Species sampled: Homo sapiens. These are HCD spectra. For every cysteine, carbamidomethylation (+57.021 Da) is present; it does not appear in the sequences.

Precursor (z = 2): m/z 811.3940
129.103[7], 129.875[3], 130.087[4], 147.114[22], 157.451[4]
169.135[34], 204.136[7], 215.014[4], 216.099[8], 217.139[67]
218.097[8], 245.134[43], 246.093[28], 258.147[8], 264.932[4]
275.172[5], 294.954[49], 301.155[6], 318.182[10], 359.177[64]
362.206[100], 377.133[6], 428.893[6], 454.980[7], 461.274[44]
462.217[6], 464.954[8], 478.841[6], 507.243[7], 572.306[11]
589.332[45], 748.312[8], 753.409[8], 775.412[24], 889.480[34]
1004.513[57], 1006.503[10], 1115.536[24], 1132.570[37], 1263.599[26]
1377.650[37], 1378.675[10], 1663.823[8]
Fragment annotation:
  147.114 y1
  275.172 y2
  362.206 y3
  461.274 y4
  589.332 y5
  889.480 y8
  1004.513 y9
  1132.570 y10
  1263.599 y11
  1377.650 y12
  245.134 b2
  359.177 b3
  129.103 y1-H2O
  130.087 y1-NH3
  258.147 y2-NH3
  572.306 y5-NH3
  1115.536 y10-NH3
  217.139 a2
  216.099 int. SQ
  218.097 int. MN-CO
  246.093 int. MN
  301.155 int. NSV
  377.133 int. MNM
Top candidate: IMNMQDNSVQVSQK
Certainty: 0.99
PTMs: none
Formula: C65H112N20O24S2
Calculated mass: 1620.7600 Da
Matched intensity: 76%
Bond coverage: 10 of 13
Precursor neutral mass: 1620.773 Da
Stretches of unproven order: I1-M2, N7-V9